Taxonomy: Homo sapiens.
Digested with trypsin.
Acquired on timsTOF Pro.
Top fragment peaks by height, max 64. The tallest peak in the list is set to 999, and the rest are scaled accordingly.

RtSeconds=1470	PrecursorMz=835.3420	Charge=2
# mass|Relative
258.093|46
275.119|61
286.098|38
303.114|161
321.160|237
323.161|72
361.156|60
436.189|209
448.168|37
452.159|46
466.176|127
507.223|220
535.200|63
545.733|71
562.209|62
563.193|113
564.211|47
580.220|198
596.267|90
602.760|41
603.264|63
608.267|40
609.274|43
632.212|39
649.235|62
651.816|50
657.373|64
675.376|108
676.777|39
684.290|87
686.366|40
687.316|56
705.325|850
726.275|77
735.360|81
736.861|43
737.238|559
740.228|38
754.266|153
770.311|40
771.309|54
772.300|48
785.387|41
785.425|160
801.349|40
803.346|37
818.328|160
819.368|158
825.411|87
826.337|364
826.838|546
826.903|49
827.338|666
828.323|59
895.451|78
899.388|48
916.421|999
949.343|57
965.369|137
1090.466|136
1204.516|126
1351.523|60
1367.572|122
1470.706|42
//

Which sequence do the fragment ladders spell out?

Since the precursor at m/z 835.3420 has charge 2+, its neutral mass is 1668.669 Da.

y ladder, starting at 19.018 for water plus a proton, read from the C-terminus:
y2 321.160: +302.142 = tentatively C(+71.04) + K, order unknown
y3 436.189: +115.029 = D
y4 507.223: +71.034 = A
y5 608.267: +101.044 = T
y6 705.325: +97.058 = P
y7 819.368: +114.043 = N
y8 916.421: +97.053 = P
y9 1090.466: +174.045 = C(+71.04)
y10 1204.516: +114.050 = N
y11 1367.572: +163.056 = Y
MH+ exceeds the last y ion by 302.10, corresponding to tentatively C(+71.04) + Q, order unknown

From a start of one proton (1.007), the b ions read from the N-terminal end:
b2 303.114: +302.107 = tentatively C(+71.04) + Q, order unknown
b3 466.176: +163.062 = Y
b4 580.220: +114.044 = N
b5 754.266: +174.046 = C(+71.04)
b7 965.369: +211.103 = tentatively N + P, order unknown

Combined: [gap 302.107]YNC[Propionamide]PNPTAD[gap 302.142]. These steps give only the mass of each gap.

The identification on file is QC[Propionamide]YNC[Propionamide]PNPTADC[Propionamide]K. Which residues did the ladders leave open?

QC[Propionamide] accounts for the 302.107 gap (calc. 302.105).
C[Propionamide]K accounts for the 302.142 gap (calc. 302.141).
Peptide mass: 1668.669 Da (calculated).

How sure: 99%
Peak assignments:
mz,ion
321.160,y2 +C[Propionamide]K
436.189,y3 +D
507.223,y4 +A
608.267,y5 +T
705.325,y6 +P
819.368,y7 +N
916.421,y8 +P
1090.466,y9 +C[Propionamide]
545.733,y9^2+
1204.516,y10 +N
602.760,y10^2+
1367.572,y11 +Y
684.290,y11^2+
771.309,y12^2+ +C[Propionamide]
303.114,b2 +QC[Propionamide]
466.176,b3 +Y
580.220,b4 +N
754.266,b5 +C[Propionamide]
965.369,b7 +PN
687.316,y6-18
801.349,y7-18
899.388,y8-17
448.168,b3-18
562.209,b4-18
563.193,b4-17
737.238,b5-17
275.119,a2
726.275,a5
826.337,prec-18^2+
826.838,prec-17^2+
452.159,internal C[Propionamide]YN
596.267,internal PNPTAD
827.338,prec-17^2+ 13C